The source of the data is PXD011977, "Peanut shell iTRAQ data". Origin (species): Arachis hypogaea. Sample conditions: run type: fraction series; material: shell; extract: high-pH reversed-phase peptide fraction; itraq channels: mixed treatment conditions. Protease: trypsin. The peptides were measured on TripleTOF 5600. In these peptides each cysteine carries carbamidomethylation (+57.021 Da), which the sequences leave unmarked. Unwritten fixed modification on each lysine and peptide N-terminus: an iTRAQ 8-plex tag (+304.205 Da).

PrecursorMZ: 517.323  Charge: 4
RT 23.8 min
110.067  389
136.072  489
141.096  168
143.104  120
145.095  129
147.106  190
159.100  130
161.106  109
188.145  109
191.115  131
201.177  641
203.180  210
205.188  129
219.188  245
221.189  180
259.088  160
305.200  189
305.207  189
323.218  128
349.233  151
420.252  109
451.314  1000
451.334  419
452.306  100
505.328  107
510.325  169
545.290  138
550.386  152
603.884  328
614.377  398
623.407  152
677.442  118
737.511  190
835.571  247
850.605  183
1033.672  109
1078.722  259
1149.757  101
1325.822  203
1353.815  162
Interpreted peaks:
y1 451.314
b6²⁺ 603.884
y2 614.377
b1 737.511
b2 850.605
b4 1078.722
b5 1149.757
b7 1353.815
Top hit: KLIDAGFVYK - 99%
Chemical formula: C77[13C]21H160N21[15N]3O23
Calculated monoisotopic mass: 2065.2704 Da
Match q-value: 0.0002